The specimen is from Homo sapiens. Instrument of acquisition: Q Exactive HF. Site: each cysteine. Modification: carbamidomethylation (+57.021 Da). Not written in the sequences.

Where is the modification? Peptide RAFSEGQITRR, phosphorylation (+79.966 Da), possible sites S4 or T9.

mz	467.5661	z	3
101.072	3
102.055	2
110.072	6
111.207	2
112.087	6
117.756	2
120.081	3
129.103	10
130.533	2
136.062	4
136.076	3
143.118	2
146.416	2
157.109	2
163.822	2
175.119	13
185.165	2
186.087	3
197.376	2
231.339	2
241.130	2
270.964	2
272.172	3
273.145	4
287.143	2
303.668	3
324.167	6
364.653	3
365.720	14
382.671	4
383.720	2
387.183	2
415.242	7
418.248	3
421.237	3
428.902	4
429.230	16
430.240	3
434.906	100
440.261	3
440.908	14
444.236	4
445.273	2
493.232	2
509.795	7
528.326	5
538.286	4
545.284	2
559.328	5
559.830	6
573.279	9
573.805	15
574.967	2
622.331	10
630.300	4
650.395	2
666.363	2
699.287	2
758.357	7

There is a fit between b6²⁺ at 364.653, y6²⁺ at 365.720 and y7²⁺ at 430.240 and S4, and none between b6²⁺ at 364.653, y6²⁺ at 365.720 and y7²⁺ at 430.240 and T9. The site is S4: RAFS(ph)EGQITRR.

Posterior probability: 0.99
Peak annotations: y1 175.119, y6²⁺ 365.720, y7²⁺ 430.240, b6²⁺ 364.653, y1-H2O 157.109, y3-NH3 415.242, y4-NH3 528.326, y7-H2O²⁺ 421.237, y9-H3PO4²⁺ 538.286, y10-H3PO4²⁺ 573.805, b4-H3PO4 444.236, b5-H3PO4 573.279, b5-H3PO4²⁺ 287.143, b6-H3PO4 630.300, b7-H3PO4 758.357, p-H3PO4³⁺ 434.906, internal GQ 186.087, Q immonium 101.072, E immonium 102.055, R-NH3 immonium 112.087, F immonium 120.081